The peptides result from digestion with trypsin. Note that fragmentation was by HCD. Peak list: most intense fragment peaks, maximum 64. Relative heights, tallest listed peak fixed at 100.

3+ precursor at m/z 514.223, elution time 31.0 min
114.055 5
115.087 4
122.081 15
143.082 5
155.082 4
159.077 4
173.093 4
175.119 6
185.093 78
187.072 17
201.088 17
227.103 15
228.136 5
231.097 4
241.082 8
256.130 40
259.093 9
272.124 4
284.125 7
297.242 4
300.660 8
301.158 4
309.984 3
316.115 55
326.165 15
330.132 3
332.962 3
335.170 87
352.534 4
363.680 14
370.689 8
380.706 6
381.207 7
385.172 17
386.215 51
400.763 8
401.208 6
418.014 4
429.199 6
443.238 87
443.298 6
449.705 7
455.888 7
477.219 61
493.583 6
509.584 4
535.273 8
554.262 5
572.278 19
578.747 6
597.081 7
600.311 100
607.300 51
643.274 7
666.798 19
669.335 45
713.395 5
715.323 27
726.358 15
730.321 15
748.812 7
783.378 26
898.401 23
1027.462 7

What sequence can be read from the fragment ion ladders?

Charge 3+ and m/z 514.223 put the neutral mass of the precursor at 1539.647 Da.

The y ions, taken from the C-terminus, build up from water plus a proton (19.018):
y1 175.119: +156.101 = R
y3 386.215: +211.096 = possibly N + P
y4 443.238: +57.023 = G
y5 572.278: +129.040 = E
y6 669.335: +97.057 = P
y7 726.358: +57.023 = G
y8 783.378: +57.020 = G
y9 898.401: +115.023 = D
Gap between the last y ion and the whole peptide (MH+): 642.25 = a gap, left open

b series, reading in from the N-terminus, initial value a proton (1.007):
b1 114.055: +113.048 = A with the terminal +42.01
b2 185.093: +71.038 = A
b3 256.130: +71.037 = A
b4 385.172: +129.042 = E

Across the two ladders, b 385.172 to the complement of y 898.401: 258.09 = possibly E + E

Sequence with mass gaps: (+42.01)-AAAE<gap 258.09>DGGPEG<gap 211.096>R.

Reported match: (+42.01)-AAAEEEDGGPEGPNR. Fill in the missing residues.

Gap 258.09 -> EE (258.085)
Gap 211.096 -> PN (211.096)
Total: 1539.644 Da calculated, 1539.647 Da from the precursor.

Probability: 0.99
Labelled peaks:
335.170 y6 2+
443.238 y4
185.093 b2
386.215 y3
669.335 y6
256.130 b3
783.378 y8
898.401 y9
572.278 y5
385.172 b4
187.072 internal EG
201.088 internal AE
726.358 y7
227.103 internal PE
326.165 y6-H2O 2+
363.680 y7 2+
259.093 internal EE
241.082 internal EE-H2O
284.125 internal GPE
643.274 y12 2+
449.705 y9 2+
578.747 y11 2+
175.119 y1
228.136 a3
143.082 internal AA
114.055 b1
554.262 y5-H2O
231.097 internal EE-CO
272.124 internal AAE
159.077 internal EG-CO
155.082 internal GP
173.093 internal AE-CO
115.087 internal AA-CO
330.132 internal AEE